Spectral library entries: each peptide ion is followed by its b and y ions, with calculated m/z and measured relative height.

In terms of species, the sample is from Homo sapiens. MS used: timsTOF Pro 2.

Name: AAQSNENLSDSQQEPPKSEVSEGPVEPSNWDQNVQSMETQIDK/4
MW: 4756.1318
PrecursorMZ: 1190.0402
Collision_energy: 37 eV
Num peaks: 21
262.140 72 y_2+
375.224 78 y_3+
472.215 64 b_5+
503.282 85 y_4+
589.790 100 y_10++
604.330 67 y_5+
710.840 91 y_12++
733.373 77 y_6+
828.385 52 b_8+
915.417 68 b_9+
918.415 87 y_15++
951.445 45 y_8+
1010.457 73 y_17++
1074.979 54 y_18++
1079.504 42 y_9+
1178.530 57 b_22++
1207.041 43 b_23++
1292.615 46 y_11+
1305.102 35 b_25++
1309.587 45 y_23++
1369.623 26 b_26++

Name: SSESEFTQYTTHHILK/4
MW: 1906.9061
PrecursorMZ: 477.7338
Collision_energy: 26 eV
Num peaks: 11
260.197 46 y_2+
304.114 38 b_3+
506.782 46 y_8++
510.340 33 y_4+
520.189 45 b_5+
570.812 45 y_9++
621.336 100 y_10++
647.399 33 y_5+
667.257 26 b_6+
849.494 31 y_7+
1012.557 25 y_8+

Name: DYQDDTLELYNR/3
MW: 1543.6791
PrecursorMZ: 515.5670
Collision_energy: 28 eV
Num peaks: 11
279.098 13 b_2+
289.162 20 y_2+
407.156 38 b_3+
452.225 71 y_3+
565.309 100 y_4+
637.210 57 b_5+
694.352 82 y_5+
738.258 67 b_6+
807.436 44 y_6+
851.342 46 b_7+
908.484 37 y_7+

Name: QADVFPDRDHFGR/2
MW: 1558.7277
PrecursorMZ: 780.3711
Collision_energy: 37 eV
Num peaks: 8
414.198 75 b_4+
516.268 100 y_4+
561.267 47 b_5+
631.295 39 y_5+
773.346 92 b_7+
787.396 27 y_6+
1044.474 24 b_9+
1181.533 23 b_10+

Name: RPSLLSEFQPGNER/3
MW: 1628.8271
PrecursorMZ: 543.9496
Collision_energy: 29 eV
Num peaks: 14
392.222 41 b_7++
454.277 23 b_4+
475.226 43 y_4+
529.785 28 b_9++
532.244 34 y_9++
567.361 33 b_5+
572.279 100 y_5+
654.393 31 b_6+
700.337 26 y_6+
783.436 82 b_7+
847.406 29 y_7+
930.504 44 b_8+
1058.563 40 b_9+
1063.480 25 y_9+

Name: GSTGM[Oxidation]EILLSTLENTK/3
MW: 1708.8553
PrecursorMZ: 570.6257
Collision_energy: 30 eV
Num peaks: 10
362.203 53 y_3+
491.246 42 y_4+
579.208 19 b_6+
604.330 100 y_5+
692.292 47 b_7+
705.378 66 y_6+
792.410 57 y_7+
805.376 53 b_8+
905.494 42 y_8+
1018.578 37 y_9+

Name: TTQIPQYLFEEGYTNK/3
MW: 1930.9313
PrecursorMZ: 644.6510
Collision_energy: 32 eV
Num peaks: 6
356.169 96 y_6++
444.245 56 b_4+
582.288 38 y_5+
711.331 100 y_6+
832.420 80 b_7+
987.442 49 y_8+

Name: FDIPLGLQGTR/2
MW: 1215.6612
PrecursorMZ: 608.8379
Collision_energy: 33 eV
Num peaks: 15
263.103 19 b_2+
276.167 14 y_2+
333.188 10 y_3+
376.187 18 b_3+
461.247 9 y_4+
473.239 8 b_4+
574.331 12 y_5+
586.324 8 b_5+
631.352 38 y_6+
643.345 9 b_6+
744.436 36 y_7+
756.429 8 b_7+
841.489 100 y_8+
954.573 8 y_9+
1069.600 12 y_10+

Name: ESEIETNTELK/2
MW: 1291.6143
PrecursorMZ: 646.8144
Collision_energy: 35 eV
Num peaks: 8
260.197 8 y_2+
346.124 27 b_3+
389.239 34 y_3+
490.287 16 y_4+
604.330 23 y_5+
705.378 100 y_6+
834.420 18 y_7+
947.504 66 y_8+

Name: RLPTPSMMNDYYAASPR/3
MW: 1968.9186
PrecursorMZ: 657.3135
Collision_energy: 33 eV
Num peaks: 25
270.192 22 b_2+
272.172 25 y_2+
283.176 21 b_5++
359.204 35 y_3+
430.241 35 y_4+
457.733 28 b_8++
468.293 56 b_4+
501.278 100 y_5+
514.754 24 b_9++
572.268 37 b_10++
594.261 32 y_10++
652.378 33 b_6+
653.800 20 b_11++
664.341 62 y_6+
735.331 21 b_12++
783.418 43 b_7+
806.368 28 b_14++
827.405 28 y_7+
907.416 21 y_16++
914.459 36 b_8+
942.432 20 y_8+
1056.474 16 y_9+
1143.529 18 b_10+
1187.515 18 y_10+
1306.592 11 b_11+

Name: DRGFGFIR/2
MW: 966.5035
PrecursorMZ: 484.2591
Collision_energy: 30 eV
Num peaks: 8
288.203 18 y_2+
329.157 10 b_3+
435.271 22 y_3+
476.225 16 b_4+
492.293 55 y_4+
639.361 54 y_5+
680.315 26 b_6+
696.383 100 y_6+

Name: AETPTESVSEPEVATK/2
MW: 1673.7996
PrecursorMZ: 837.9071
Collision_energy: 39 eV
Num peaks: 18
302.135 100 b_3+
319.198 95 y_3+
418.266 86 y_4+
500.235 72 b_5+
547.309 78 y_5+
629.278 99 b_6+
644.361 53 y_6+
716.310 91 b_7+
773.404 76 y_7+
815.378 61 b_8+
860.436 74 y_8+
902.410 70 b_9+
959.504 59 y_9+
1031.453 62 b_10+
1046.536 55 y_10+
1175.579 65 y_11+
1356.617 38 b_13+
1373.679 63 y_13+

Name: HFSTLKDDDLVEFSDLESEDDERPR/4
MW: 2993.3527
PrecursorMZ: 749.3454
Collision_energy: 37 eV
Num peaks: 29
285.135 100 b_2+
336.675 60 y_5++
372.167 28 b_3+
415.214 68 b_7++
472.727 39 b_8++
473.214 43 b_4+
502.226 4 y_8++
530.241 98 b_9++
557.315 56 y_4+
586.298 7 b_5+
586.783 43 b_10++
623.289 45 y_10++
636.317 71 b_11++
680.802 56 y_11++
700.838 56 b_12++
714.393 24 b_6+
724.318 64 y_12++
774.372 36 b_13++
797.853 43 y_13++
829.420 37 b_7+
862.374 42 y_14++
875.402 25 b_15++
911.908 33 y_15++
944.447 34 b_8+
968.450 43 y_16++
996.465 51 b_17++
1059.474 29 b_9+
1140.991 48 y_19++
1172.558 13 b_10+

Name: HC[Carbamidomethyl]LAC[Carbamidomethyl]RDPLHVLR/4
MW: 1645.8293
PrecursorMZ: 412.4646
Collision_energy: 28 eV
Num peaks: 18
288.203 69 y_2+
298.097 42 b_2+
319.211 72 y_5++
367.737 38 y_6++
387.271 51 y_3+
399.679 65 b_6++
411.181 100 b_3+
457.192 81 b_7++
503.301 44 y_8++
505.718 65 b_8++
524.330 23 y_4+
562.260 54 b_9++
583.317 36 y_9++
618.835 37 y_10++
637.414 73 y_5+
642.249 18 b_5+
734.467 24 y_6+
913.377 31 b_7+